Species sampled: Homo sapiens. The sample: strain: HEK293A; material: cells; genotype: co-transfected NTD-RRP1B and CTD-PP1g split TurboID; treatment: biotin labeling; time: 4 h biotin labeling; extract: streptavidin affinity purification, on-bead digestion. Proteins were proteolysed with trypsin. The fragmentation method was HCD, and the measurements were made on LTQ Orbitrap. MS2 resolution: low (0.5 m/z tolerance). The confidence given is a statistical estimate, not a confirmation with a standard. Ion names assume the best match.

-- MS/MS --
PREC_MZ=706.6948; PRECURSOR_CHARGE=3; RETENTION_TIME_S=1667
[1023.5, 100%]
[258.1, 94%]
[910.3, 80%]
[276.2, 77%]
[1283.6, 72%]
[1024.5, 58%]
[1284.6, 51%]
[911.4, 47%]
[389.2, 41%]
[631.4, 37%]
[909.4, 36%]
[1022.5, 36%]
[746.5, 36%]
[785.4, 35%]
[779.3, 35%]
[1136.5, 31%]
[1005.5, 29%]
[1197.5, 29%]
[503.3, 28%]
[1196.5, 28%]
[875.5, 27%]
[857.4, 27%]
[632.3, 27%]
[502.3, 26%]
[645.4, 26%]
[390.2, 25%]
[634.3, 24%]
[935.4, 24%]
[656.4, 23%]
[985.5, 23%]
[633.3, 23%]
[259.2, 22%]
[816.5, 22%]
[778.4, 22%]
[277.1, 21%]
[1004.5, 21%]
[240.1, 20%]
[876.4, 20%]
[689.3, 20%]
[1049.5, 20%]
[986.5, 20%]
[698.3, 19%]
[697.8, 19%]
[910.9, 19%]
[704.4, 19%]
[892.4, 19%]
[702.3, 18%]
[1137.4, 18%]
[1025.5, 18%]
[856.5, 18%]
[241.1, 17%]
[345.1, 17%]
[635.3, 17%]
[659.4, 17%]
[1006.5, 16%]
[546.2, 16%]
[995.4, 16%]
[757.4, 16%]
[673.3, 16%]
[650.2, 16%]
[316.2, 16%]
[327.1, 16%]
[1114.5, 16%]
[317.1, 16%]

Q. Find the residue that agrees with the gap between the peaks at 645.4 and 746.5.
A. The difference is 101.1, which corresponds to threonine (T), residue mass 101.0.

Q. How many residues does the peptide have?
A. Length: 19 residues.

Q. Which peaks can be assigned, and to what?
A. y6 645.4 | y7 +T 746.5 | y8 +E 875.5 | y9 +E 1004.5 | b6 656.4 | b7 +E 785.4 | b8 +A 856.5 | b9 +E 985.5 | b10 +E 1114.5 | y8-H2O 857.4 | b16-H2O++ 892.4 | a7 757.4

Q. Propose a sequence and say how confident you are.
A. SRLEVAEAEEEETSIKAAR, 0.99

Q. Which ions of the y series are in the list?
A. y6, y7, y8 and y9.

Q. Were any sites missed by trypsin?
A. 2 left uncut: after R2 and K16.

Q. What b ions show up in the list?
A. b6, b7, b8, b9 and b10.